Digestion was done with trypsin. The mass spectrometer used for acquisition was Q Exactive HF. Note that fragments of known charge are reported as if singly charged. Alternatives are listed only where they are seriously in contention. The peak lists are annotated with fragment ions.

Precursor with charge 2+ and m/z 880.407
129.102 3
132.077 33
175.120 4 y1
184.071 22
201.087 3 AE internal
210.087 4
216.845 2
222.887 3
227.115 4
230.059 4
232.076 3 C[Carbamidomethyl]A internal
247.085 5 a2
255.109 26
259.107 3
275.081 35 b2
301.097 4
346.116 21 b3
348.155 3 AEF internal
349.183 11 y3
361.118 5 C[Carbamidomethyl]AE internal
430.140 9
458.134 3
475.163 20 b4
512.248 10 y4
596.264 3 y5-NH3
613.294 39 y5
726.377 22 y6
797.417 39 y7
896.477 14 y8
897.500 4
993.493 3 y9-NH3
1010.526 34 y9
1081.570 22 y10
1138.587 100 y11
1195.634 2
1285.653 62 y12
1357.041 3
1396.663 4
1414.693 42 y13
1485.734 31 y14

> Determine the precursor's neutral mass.
1758.799 Da, the result of (m/z minus 1.00728) times 2.

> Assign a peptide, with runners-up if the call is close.
[Carbamidomethyl]-GC[Carbamidomethyl]AEFGANVAITYSSR [85%]

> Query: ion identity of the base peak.
The m/z 1138.587 peak is y11, meaning the last 11 residues (GANVAITYSSR), charge 1+.

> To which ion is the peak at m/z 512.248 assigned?
Identity of m/z 512.248: y4 - the last 4 residues (YSSR), charge 1+.

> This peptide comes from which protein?
L-xylulose reductase (BJF96_g3324, A0A2J8C9H0), residues 39 to 54.

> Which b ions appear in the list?
b2, b3 and b4.